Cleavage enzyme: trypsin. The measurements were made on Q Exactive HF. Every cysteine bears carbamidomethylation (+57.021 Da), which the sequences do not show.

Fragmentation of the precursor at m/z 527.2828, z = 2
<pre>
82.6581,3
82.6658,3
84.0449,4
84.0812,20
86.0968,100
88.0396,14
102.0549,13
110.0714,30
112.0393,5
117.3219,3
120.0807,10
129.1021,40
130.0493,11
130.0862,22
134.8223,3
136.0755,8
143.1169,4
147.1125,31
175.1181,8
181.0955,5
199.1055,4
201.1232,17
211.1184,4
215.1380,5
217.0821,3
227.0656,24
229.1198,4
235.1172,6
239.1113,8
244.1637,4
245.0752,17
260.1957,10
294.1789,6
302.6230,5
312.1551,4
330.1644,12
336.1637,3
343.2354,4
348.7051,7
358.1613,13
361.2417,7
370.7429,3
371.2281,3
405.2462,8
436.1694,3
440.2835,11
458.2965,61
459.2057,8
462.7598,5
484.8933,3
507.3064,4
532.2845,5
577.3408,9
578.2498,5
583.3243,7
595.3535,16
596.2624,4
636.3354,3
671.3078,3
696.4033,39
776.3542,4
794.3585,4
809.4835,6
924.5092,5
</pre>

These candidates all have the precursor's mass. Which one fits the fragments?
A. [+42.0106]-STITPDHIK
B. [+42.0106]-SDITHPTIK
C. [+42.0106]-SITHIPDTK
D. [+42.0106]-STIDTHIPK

Choice B, [+42.0106]-SDITHPTIK.

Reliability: 99%
Peak annotations: y1 147.1125 | y2 260.1957 | y3 361.2417 | y4 458.2965 | y5 595.3535 | y6 696.4033 | y6^2 348.7051 | y7 809.4835 | y7^2 405.2462 | y8 924.5092 | y8^2 462.7598 | b1 130.0493 | b2 245.0752 | b3 358.1613 | b4 459.2057 | b5 596.2624 | b7 794.3585 | y1-H2O 129.1021 | y1-NH3 130.0862 | y3-H2O 343.2354 | y4-H2O 440.2835 | y5-H2O 577.3408 | b2-H2O 227.0656 | b5-H2O 578.2498 | b7-H2O 776.3542 | a1 102.0549 | a2 217.0821 | a3 330.1644 | int(PT-H2O) 181.0955 | int(PT) 199.1055 | int(TH-CO) 211.1184 | int(IT) 215.1380 | int(HP) 235.1172 | int(TH) 239.1113 | int(THP) 336.1637 | imm K-NH3 84.0812 | imm L/I 86.0968 | imm D 88.0396 | imm H 110.0714